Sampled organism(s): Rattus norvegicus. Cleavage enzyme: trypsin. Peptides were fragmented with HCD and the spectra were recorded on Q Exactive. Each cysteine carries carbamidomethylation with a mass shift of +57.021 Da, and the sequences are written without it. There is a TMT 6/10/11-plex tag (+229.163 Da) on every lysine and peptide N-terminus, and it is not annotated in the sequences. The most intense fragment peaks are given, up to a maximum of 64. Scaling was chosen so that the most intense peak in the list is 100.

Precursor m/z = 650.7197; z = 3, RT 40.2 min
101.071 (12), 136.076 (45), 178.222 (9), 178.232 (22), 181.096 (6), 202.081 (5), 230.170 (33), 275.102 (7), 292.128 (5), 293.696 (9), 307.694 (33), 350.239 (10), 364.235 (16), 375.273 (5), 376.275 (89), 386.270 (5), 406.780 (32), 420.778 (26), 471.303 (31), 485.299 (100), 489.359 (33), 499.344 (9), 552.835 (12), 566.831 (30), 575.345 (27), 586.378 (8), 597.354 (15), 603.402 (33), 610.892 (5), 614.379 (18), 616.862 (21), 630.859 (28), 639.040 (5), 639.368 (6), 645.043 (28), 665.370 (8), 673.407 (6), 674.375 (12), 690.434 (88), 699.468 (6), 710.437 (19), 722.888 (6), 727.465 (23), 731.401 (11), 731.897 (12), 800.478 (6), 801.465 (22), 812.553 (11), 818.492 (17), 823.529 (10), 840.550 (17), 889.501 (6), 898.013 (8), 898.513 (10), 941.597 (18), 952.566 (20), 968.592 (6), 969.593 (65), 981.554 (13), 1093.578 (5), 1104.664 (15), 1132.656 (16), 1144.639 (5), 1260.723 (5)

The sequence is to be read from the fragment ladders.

A neutral mass of 1949.137 Da follows from the precursor at m/z 650.7197 with charge 3+.

y ions: C-terminus first, starting mass water plus a proton (19.018):
y1 376.275: +357.257 = K(+229.16)
y2 489.359: +113.084 = L/I
y3 603.402: +114.043 = N
y4 690.434: +87.032 = S
y5 818.492: +128.058 = Q
y6 981.554: +163.062 = Y
Step from the last y ion to MH+: 968.59 = an unresolved gap

The b ions, taken from the N-terminus, build up from a proton (1.007):
b1 386.270: +385.263 = R with the terminal +229.16
b3 614.379: +228.109 = a gap that could be D + L/I, or E + V, or M + P
b4 727.465: +113.086 = L/I
b5 840.550: +113.085 = L/I
b6 969.593: +129.043 = E
b7 1132.656: +163.063 = Y
b8 1260.723: +128.067 = Q

Combined: R<228.109>LLEYQSNLK. These steps give only the mass of each gap. Any L could be I.

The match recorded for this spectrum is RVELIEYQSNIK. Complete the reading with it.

VE weighs 228.111, for the gap of 228.109.
Total: 1949.135 Da calculated, 1949.137 Da from the precursor.

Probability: 99%
Ions assigned: 376.275 [y1+]; 489.359 [y2+]; 603.402 [y3+]; 690.434 [y4+]; 818.492 [y5+]; 981.554 [y6+]; 386.270 [b1+]; 614.379 [b3+]; 307.694 [b3++]; 727.465 [b4+]; 364.235 [b4++]; 840.550 [b5+]; 420.778 [b5++]; 969.593 [b6+]; 485.299 [b6++]; 1132.656 [b7+]; 566.831 [b7++]; 1260.723 [b8+]; 630.859 [b8++]; 674.375 [b9++]; 731.401 [b10++]; 673.407 [y4-NH3+]; 800.478 [y5-H2O+]; 801.465 [y5-NH3+]; 1093.578 [y7-NH3+]; 597.354 [b3-NH3+]; 710.437 [b4-NH3+]; 823.529 [b5-NH3+]; 952.566 [b6-NH3+]; 665.370 [b9-H2O++]; 722.888 [b10-NH3++]; 699.468 [a4+]; 812.553 [a5+]; 941.597 [a6+]; 1104.664 [a7+]; 645.043 [precursor-NH3+++]; 202.081 [int. SN]; 292.128 [int. YQ]; 101.071 [immonium Q]; 136.076 [immonium Y]; 230.170 [whole tag]; 731.897 [b10++ M+1]